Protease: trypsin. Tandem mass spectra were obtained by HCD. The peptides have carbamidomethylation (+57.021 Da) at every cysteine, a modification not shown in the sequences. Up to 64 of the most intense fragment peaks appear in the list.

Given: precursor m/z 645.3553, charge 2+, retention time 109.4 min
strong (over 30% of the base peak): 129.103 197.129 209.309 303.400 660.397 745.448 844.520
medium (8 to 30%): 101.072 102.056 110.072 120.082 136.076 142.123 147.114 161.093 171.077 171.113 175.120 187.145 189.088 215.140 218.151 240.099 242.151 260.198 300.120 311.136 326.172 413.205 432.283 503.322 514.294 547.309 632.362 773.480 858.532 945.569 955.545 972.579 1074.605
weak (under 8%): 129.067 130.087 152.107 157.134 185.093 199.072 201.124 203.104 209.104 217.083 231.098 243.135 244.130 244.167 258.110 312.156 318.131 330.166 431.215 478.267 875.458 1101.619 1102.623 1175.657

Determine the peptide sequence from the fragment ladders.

The precursor is at m/z 645.3553, its charge is 2+, and its neutral mass is 1288.696 Da.

With water plus a proton (19.018) as the starting point, the y ladder from the C-terminus reads:
y1 147.114: +128.096 = K
y2 218.151: +71.037 = A
y4 432.283: +214.132 = a gap that could be L/I + T
y5 547.309: +115.026 = D
y6 660.397: +113.088 = L/I
y7 773.480: +113.083 = L/I
y8 844.520: +71.040 = A
y9 972.579: +128.059 = Q
y10 1101.619: +129.040 = E
Last y ion to MH+: 188.08 = a gap that could be S + T

We read the b series from the N-terminus, starting from a proton (1.007):
b2 189.088: +188.081 = a gap that could be G + M, or S + T
b3 318.131: +129.043 = E

Result: {188.081}EQALLD{214.132}AK, incomplete where a mass is shown. Any L could be I.

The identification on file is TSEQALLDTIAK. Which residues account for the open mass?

188.081 = TS (calculated 188.080)
214.132 = TI (calculated 214.132)
The whole peptide comes to 1288.687 Da, against 1288.696 measured.

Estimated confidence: very high
Peaks accounted for: 147.114 [y1], 218.151 [y2], 432.283 [y4], 547.309 [y5], 660.397 [y6], 773.480 [y7], 844.520 [y8], 972.579 [y9], 1101.619 [y10], 189.088 [b2], 318.131 [b3], 129.103 [y1-H2O], 130.087 [y1-NH3], 201.124 [y2-NH3], 955.545 [y9-NH3], 171.077 [b2-H2O], 300.120 [b3-H2O], 161.093 [a2], 312.156 [int. LDT-H2O], 330.166 [int. LDT], 101.072 [Q immonium], 102.056 [E immonium], 1102.623 [y10 isotope]